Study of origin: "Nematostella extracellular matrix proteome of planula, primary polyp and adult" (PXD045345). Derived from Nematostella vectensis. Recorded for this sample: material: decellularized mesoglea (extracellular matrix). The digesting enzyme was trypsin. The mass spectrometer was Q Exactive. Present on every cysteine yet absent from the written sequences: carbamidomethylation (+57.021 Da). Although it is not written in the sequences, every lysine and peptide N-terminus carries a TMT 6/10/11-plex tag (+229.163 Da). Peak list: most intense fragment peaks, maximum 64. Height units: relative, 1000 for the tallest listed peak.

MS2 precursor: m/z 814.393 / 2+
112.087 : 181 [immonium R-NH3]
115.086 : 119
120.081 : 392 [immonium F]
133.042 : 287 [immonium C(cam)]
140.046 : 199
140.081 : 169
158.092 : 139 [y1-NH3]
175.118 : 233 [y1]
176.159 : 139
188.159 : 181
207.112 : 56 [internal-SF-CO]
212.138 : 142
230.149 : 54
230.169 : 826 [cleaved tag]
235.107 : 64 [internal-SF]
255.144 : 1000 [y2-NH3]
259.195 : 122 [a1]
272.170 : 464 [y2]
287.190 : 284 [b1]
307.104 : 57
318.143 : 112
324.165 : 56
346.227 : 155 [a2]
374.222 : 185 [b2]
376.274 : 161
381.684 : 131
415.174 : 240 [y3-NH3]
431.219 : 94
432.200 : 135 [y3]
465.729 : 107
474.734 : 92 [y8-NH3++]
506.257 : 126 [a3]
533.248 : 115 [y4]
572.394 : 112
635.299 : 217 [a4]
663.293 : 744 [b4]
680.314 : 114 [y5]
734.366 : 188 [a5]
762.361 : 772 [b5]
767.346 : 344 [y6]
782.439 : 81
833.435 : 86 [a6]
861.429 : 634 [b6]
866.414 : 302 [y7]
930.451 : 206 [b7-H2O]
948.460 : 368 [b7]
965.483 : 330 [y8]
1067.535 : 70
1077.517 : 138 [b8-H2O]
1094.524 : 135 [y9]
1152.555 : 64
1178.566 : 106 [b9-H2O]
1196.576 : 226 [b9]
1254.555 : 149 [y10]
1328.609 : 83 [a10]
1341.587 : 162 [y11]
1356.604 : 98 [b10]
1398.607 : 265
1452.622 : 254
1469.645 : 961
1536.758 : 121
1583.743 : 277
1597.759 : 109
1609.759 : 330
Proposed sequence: GSCEVVSFTCPR
Confidence in the match: very high, 99%
Matched intensity: 71% | Backbone bonds with an ion: 11 of 11 | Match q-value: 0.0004 | Protein: Coronin (NEMVEDRAFT_v1g12130, A7SAI2) | Location: 338-349 | Protein's organism: Nematostella vectensis | Precursor neutral mass: 1626.771 Da